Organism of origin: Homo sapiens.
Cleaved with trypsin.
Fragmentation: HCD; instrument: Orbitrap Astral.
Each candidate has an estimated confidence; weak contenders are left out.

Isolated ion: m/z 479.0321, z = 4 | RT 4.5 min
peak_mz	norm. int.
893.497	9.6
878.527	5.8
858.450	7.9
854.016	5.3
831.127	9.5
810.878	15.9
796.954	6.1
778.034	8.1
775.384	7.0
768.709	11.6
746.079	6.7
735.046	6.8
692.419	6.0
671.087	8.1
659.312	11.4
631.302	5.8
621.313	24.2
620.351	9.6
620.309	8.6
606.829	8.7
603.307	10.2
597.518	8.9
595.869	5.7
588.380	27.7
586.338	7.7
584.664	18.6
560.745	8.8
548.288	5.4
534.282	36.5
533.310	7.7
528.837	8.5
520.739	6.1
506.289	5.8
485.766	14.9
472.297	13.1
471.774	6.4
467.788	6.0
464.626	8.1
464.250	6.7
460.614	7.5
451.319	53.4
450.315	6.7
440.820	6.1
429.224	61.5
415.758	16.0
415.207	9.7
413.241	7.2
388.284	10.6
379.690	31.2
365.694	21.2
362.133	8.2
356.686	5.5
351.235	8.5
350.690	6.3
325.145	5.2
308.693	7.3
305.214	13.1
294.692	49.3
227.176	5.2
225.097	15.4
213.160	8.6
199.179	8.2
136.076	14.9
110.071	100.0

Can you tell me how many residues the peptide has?
The peptide has 11 residues.

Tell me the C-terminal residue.
Lysine (K).

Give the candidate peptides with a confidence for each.
[TMTpro]-NDSHVLIELHK[TMTpro] [99%]

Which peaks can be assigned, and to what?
{"110.07": "imm(H)", "199.18": "internal LI-CO", "213.16": "internal VL", "225.10": "internal SH", "227.18": "internal LI", "294.69": "y2++", "305.21": "whole tag", "351.24": "y3++", "379.69": "b4++", "415.76": "y4++", "429.22": "b5++", "451.32": "y1+", "460.61": "y9+++", "472.30": "y5++", "485.77": "b6++", "506.29": "a2+", "528.84": "y6++", "534.28": "b2+", "588.38": "y2+", "603.31": "b3-H2O+", "606.83": "b8++", "621.31": "b3+"}

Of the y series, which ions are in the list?
y1, y2, y3, y4, y5, y6 and y9.